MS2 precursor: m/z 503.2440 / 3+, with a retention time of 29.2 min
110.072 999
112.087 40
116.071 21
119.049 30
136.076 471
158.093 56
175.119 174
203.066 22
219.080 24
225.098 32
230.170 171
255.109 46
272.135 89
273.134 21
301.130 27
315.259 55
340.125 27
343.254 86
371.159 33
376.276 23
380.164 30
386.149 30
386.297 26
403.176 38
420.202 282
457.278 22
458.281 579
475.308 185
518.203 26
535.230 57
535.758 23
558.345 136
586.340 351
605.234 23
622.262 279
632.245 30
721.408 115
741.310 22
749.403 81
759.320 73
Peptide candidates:
#1 [TMT6plex]-LDQYHSDMNR: 99%
Modified residues: a TMT 6/10/11-plex tag on the N-terminus | Formula: C60[13C]4H99N18[15N]O21S | Calculated mass: 1506.7088 Da | Mass error: +0.9 ppm | Share of listed intensity explained: 91% | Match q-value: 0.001 | Protein's organism: Plasmodium falciparum | Neutral mass: 1506.710 Da
Peak labels: 110.072: H immonium, 112.087: R-NH3 immonium, 136.076: Y immonium, 158.093: y1-NH3, 175.119: y1, 203.066: int SD, 225.098: int HS, 230.170: intact tag, 272.135: y2-NH3, 273.134: int YH-CO, 301.130: int YH, 315.259: a1, 340.125: int HSD, 343.254: b1, 371.159: y6-H2O++, 380.164: y6++, 403.176: y3-NH3, 420.202: y3, 458.281: b2, 518.203: y4-NH3, 535.230: y4, 535.758: b7-H2O++, 558.345: a3, 586.340: b3, 605.234: y5-NH3, 622.262: y5, 721.408: a4, 741.310: y6-H2O, 749.403: b4, 759.320: y6

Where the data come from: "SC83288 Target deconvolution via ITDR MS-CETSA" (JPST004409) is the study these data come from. The sample originates from Plasmodium falciparum. Live parasite cells treated with SC83288 dose series or DMSO, heat challenged, soluble proteins digested, TMT labelled (DMSO TMT131, highest dose TMT126), pooled, high-pH reversed-phase fractionated into 20 fractions, analysed on Q Exactive. Proteins were subjected to digestion with trypsin. Instrument: Q Exactive (fragmentation by HCD).